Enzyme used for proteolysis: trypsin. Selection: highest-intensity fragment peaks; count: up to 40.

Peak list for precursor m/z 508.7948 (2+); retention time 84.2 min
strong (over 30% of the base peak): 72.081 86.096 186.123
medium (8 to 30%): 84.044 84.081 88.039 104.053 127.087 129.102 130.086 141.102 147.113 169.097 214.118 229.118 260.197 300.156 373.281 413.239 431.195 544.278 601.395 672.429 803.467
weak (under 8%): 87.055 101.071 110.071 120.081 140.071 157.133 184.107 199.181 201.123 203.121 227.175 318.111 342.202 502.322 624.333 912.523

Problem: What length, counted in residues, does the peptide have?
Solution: A total of 9 residues.

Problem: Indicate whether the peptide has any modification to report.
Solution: Negative.

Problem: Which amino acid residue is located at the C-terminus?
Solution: Lysine, symbol K.

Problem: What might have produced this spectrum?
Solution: NVMGELLIK, 98%

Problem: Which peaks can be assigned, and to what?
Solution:
a2 186.12
immonium L/I 86.10
immonium V 72.08
y7 803.47
y1 147.11
b2 214.12
y2 260.20
y1-H2O 129.10
immonium K-NH3 84.08
y1-NH3 130.09
int(GEL) 300.16
y3 373.28
y6 672.43
int(GELL) 413.24
int(MGEL) 431.20
immonium E-H2O 84.04
immonium M 104.05
int(MGE) 318.11
a1 87.06
int(LL-CO) 199.18
int(LL) 227.18

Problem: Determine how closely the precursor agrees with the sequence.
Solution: We calculate m/z 508.7941, so the error is +1.4 ppm.

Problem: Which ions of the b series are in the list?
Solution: b2.

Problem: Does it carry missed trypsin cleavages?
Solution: Missed cleavages: none.